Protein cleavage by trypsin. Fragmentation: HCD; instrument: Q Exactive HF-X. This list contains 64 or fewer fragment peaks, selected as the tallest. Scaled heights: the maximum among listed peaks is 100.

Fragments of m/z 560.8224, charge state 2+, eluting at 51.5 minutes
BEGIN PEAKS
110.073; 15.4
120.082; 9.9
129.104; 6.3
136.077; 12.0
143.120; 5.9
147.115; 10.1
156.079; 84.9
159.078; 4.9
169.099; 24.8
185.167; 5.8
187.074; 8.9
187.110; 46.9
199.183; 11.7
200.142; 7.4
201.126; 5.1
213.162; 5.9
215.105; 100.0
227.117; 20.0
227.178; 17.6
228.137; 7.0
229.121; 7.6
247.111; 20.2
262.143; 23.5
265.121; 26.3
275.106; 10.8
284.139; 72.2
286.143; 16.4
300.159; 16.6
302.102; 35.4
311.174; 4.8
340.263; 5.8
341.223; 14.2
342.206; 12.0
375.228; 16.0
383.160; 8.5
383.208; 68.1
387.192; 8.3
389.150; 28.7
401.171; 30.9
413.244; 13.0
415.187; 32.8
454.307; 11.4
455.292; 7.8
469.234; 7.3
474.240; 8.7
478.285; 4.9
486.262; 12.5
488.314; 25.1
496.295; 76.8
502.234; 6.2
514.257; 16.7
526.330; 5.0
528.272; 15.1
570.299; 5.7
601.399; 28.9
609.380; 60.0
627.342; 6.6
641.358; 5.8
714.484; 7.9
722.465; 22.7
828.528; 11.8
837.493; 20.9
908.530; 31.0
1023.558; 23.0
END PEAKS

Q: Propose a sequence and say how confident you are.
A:
1. EYNIILIDK (0.99)

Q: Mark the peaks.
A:
mz,ion
129.104,y1-H2O
136.077,Imm-Y
147.115,y1
262.143,y2
265.121,a2
275.106,b2-H2O
340.263,int. IIL
341.223,int. NII
342.206,int. LID
375.228,y3
389.150,b3-H2O
454.307,int. NIIL
455.292,int. ILID
488.314,y4
502.234,b4-H2O
601.399,y5
714.484,y6
828.528,y7